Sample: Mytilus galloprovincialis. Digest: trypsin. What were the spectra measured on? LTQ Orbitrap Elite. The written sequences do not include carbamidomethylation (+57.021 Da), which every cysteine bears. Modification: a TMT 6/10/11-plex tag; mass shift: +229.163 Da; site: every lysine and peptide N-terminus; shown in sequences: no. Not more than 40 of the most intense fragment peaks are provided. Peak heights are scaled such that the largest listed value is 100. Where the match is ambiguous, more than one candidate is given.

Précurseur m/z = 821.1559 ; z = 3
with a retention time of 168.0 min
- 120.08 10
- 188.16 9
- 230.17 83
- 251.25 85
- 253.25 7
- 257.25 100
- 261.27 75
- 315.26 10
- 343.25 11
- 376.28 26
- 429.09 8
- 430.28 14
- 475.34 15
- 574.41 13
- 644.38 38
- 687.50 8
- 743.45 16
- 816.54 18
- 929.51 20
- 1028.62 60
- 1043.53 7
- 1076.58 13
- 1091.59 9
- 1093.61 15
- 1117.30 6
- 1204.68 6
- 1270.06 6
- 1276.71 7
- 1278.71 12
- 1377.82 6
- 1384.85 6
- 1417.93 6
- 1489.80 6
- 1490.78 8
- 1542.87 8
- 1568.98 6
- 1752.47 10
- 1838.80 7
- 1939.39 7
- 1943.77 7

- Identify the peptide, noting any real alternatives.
  #1 LSVDVGEFKPDEIVVK [firm]

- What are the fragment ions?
  120.08 is immonium F; 230.17 is cleaved tag; 315.26 is a1; 343.25 is b1; 376.28 is y1; 430.28 is b2; 475.34 is y2; 574.41 is y3; 644.38 is b4; 687.50 is y4; 743.45 is b5; 816.54 is y5; 929.51 is b7; 1028.62 is y7; 1076.58 is b8

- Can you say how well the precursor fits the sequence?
  Calculated m/z 821.1555 implies an error of +0.4 ppm.

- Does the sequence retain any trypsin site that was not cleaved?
  Missed cleavages: none.

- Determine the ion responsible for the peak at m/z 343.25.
  At m/z 343.25 the ion is b1, which denotes the first residue (L), charge 1+.

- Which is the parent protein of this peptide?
  SHSP domain-containing protein (MGAL_10B075222, A0A8B6DTY9), residues 221 to 236.